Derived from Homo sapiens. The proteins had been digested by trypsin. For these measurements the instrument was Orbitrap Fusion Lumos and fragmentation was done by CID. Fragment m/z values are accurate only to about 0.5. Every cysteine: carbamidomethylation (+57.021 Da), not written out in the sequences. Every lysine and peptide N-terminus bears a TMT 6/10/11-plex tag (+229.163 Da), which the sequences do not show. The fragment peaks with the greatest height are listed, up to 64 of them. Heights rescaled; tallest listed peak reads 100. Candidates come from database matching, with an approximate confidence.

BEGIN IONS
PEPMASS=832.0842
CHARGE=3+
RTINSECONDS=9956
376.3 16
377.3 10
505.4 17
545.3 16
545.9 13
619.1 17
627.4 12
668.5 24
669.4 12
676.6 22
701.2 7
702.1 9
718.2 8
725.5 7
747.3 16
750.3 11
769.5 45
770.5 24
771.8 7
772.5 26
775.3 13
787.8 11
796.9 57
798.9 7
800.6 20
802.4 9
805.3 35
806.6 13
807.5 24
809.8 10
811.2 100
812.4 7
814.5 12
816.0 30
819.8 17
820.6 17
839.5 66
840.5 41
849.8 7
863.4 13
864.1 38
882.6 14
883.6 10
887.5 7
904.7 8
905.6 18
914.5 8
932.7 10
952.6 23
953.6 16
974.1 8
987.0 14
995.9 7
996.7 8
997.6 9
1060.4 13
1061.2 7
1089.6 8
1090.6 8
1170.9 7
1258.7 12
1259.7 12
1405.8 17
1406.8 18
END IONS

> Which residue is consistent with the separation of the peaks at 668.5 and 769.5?
Spacing 101.0 -> threonine (T), residue mass 101.0.

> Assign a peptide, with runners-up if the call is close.
  FSYPDIHFDM[+15.9949]NLTYEK	near certain

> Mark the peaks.
376.3,y1
505.4,y2
668.5,y3
769.5,y4
882.6,y5
996.7,y6
1258.7,y8
1405.8,y9
771.8,y10++
627.4,b3
839.5,b5
952.6,b6
1089.6,b7
545.3,b7++
619.1,b8++
676.6,b9++
750.3,b10++
863.4,b12++
995.9,b14++
1060.4,b15++
669.4,y3 isotope
770.5,y4 isotope
840.5,b5 isotope
953.6,b6 isotope
1259.7,y8 isotope
1406.8,y9 isotope